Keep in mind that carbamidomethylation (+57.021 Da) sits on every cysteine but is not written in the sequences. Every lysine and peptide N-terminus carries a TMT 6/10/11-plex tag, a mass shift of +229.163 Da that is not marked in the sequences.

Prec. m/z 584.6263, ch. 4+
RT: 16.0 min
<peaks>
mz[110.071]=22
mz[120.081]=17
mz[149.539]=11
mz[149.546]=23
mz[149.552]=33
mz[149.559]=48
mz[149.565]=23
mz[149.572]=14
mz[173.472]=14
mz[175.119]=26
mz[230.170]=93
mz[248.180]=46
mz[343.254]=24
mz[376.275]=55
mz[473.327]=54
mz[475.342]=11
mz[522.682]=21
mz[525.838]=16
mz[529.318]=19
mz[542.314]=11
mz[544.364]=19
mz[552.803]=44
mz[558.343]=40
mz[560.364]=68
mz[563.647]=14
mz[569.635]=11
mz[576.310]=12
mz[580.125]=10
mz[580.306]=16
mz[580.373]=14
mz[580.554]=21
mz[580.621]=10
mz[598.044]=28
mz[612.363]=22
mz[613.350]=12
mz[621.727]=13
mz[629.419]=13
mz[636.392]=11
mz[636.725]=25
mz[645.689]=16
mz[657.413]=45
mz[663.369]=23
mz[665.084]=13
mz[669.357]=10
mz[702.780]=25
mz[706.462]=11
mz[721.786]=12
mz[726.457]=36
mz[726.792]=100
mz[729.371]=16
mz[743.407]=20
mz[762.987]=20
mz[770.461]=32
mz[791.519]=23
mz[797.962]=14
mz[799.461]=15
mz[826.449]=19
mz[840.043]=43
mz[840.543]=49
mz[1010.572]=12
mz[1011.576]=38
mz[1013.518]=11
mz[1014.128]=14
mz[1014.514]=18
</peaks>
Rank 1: LTNVPPKKPEAPK
Confidence: very strong, 99%
Calculated monoisotopic mass: 2334.4810 Da
Mass error: -2.1 ppm
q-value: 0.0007
From protein: Elongation factor 1-gamma-like protein (CTHT_0067860, G0SGX0)
Protein's organism: Chaetomium thermophilum
Order not shown by the fragments: T2-N3, P6-K8, P9-E10
Matched peaks: 230.17 intact tag, 560.36 y9^3, 376.28 y1, 473.33 y2, 840.54 y9^2+i, 657.41 b4, 840.04 y9^2, 558.34 b3, 770.46 y5, 598.04 b10^3, 343.25 b1, 791.52 y8^2, 522.68 b8^3, 544.36 y3, 580.37 parent-NH3^4, 621.73 b11^3, 665.08 y12^3, 629.42 a4, 580.62 parent-NH3^4+i, 580.13 parent-H2O^4

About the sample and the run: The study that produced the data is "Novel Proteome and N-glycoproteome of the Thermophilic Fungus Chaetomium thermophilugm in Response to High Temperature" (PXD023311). The material is from Thermochaetoides thermophila. Sample details: strain: CGMCC 3.17990; material: mycelium; medium: CCM medium; time: 3 days growth; temperature: 30, 50 and 55 °C mixed in one TMT set; fraction: 6. Protein cleavage by trypsin. Instrument: Q Exactive Plus; fragmentation: HCD.